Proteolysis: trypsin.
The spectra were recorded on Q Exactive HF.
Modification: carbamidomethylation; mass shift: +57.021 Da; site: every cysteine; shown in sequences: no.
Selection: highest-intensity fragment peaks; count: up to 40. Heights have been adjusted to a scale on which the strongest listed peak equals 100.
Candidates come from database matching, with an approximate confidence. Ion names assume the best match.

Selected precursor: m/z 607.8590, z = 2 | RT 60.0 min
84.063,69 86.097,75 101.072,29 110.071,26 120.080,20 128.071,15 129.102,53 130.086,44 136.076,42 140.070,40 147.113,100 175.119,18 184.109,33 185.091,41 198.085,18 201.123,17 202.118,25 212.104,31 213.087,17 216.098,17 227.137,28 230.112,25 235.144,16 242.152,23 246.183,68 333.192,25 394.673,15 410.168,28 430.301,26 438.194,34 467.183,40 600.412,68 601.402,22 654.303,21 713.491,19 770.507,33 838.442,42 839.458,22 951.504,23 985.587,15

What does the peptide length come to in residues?
Number of residues: 13.

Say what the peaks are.
m/z 147.11: y1 +K
m/z 246.18: y2 +V
m/z 430.30: y4 +AI
m/z 600.41: y6 +GL
m/z 713.49: y7 +L
m/z 770.51: y8 +G
m/z 985.59: y11 +GGT
m/z 230.11: b2 +QT
m/z 129.10: y1-H2O
m/z 130.09: y1-NH3
m/z 212.10: b2-H2O
m/z 213.09: b2-NH3
m/z 838.44: b10-H2O
m/z 101.07: a1
m/z 202.12: a2
m/z 198.09: int TGG-H2O
m/z 216.10: int TGG
m/z 86.10: Imm-L/I

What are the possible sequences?
QTGGTGLGLAIVK
Reliability: 0.99

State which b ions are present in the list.
b2.

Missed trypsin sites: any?
No missed sites.